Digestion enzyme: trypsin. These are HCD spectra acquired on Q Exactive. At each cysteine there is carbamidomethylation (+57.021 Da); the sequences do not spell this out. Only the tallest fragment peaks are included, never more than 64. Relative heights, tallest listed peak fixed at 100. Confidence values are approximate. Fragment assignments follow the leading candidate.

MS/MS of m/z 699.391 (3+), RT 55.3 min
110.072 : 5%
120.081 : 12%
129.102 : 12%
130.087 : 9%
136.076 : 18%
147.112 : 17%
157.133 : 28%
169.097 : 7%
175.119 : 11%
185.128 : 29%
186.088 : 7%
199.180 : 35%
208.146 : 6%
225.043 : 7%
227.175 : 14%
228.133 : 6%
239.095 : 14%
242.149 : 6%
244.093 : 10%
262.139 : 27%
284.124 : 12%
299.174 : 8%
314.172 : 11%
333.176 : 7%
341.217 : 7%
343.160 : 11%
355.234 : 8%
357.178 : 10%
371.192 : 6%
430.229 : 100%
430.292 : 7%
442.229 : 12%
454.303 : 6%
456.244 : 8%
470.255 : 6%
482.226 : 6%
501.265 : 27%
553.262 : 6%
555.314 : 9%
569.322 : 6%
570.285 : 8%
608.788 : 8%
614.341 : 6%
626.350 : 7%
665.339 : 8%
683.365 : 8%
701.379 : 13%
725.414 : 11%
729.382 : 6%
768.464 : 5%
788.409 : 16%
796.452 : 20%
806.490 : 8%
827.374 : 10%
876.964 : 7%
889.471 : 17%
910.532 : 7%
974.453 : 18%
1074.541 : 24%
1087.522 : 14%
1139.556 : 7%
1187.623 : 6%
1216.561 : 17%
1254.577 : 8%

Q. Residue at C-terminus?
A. That is lysine (K).

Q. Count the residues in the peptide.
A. Number of residues: 21.

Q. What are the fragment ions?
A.
147.112: y1 +K
262.139: y2 +D
333.176: y3 +A
430.229: y4 +P
501.265: y5 +A
614.341: y6 +L
701.379: y7 +S
788.409: y8 +S
889.471: y9 +T
1074.541: y11 +GQ
1187.623: y12 +I
227.175: b2 +II
355.234: b3 +Q
470.255: b4 +D
569.322: b5 +V
626.350: b6 +G
725.414: b7 +V
796.452: b8 +A
129.102: y1-H2O
130.087: y1-NH3
683.365: y7-H2O
199.180: a2
768.464: a8
157.133: int. AI-CO
169.097: int. AP
185.128: int. AI
186.088: int. GQ
228.133: int. GVA
242.149: int. IQ
244.093: int. QD
284.124: int. PAD
341.217: int. GVAI
343.160: int. QDV
357.178: int. IQD
371.192: int. DVGV
456.244: int. IQDV

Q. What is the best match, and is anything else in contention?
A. {"IIQDVGVAIIGQTSSLAPADK": 0.99}

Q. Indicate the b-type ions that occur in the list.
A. b2, b3, b4, b5, b6, b7 and b8.